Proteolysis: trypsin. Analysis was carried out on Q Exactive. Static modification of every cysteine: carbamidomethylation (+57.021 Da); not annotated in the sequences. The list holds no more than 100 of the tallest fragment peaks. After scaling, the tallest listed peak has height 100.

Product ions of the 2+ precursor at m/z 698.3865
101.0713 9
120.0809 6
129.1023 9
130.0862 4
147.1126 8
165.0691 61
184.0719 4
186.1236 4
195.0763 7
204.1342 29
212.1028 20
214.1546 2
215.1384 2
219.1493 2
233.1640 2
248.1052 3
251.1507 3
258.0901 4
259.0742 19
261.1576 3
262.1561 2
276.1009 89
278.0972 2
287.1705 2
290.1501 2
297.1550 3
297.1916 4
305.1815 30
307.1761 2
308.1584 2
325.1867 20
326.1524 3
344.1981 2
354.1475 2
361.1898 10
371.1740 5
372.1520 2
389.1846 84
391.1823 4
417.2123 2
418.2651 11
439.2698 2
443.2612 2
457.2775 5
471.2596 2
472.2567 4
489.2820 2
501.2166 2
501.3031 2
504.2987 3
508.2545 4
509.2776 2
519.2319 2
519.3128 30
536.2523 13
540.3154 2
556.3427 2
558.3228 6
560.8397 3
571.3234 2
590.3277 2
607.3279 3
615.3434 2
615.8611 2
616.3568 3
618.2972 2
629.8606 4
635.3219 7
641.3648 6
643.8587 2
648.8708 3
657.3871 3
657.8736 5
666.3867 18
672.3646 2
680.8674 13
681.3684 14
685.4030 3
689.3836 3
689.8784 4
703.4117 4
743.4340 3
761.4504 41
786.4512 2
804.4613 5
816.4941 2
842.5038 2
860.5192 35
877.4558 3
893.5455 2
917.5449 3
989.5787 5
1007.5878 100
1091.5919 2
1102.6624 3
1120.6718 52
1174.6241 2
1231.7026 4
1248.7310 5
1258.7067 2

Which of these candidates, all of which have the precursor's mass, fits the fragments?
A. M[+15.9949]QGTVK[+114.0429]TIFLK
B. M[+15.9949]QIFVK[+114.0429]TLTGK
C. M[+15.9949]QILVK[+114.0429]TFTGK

M[+15.9949]QIFVK[+114.0429]TLTGK, listed as B.

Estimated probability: 99%
Fragment matches: 101.0713 imm Q; 120.0809 imm F; 129.1023 y1-H2O+; 130.0862 y1-NH3+; 147.1126 y1+; 186.1236 y2-H2O+; 204.1342 y2+; 212.1028 b2-CH4SO+; 215.1384 int. TL; 233.1640 int. IF-CO; 248.1052 a2+; 258.0901 b2-H2O+; 259.0742 b2-NH3+; 261.1576 int. IF; 276.1009 b2+; 287.1705 y3-H2O+; 305.1815 y3+; 325.1867 b3-CH4SO+; 361.1898 a3+; 371.1740 b3-H2O+; 389.1846 b3+; 418.2651 y4+; 443.2612 int. VK[+114.0429]T; 457.2775 int. K[+114.0429]TL; 472.2567 b4-CH4SO+; 489.2820 int. FVK[+114.0429]; 501.3031 y5-H2O+; 504.2987 y8++; 508.2545 a4+; 519.2319 b4-NH3+; 519.3128 y5+; 536.2523 b4+; 556.3427 int. VK[+114.0429]TL; 558.3228 int. K[+114.0429]TLT; 560.8397 y9++; 571.3234 b5-CH4SO+; 590.3277 int. FVK[+114.0429]T; 607.3279 a5+; 615.8611 y10-H2O++; 616.3568 y10-NH3++; 618.2972 b5-NH3+; 635.3219 b5+; 666.3867 parent-CH4SO++; 689.3836 parent-H2O++; 689.8784 parent-NH3++; 743.4340 y6-H2O+; 761.4504 y6+; 842.5038 y7-H2O+; 860.5192 y7+; 877.4558 b6+; 989.5787 y8-H2O+; 1007.5878 y8+; 1091.5919 b8+; 1102.6624 y9-H2O+; 1120.6718 y9+; 1174.6241 b9-H2O+; 1231.7026 y10-NH3+; 1248.7310 y10+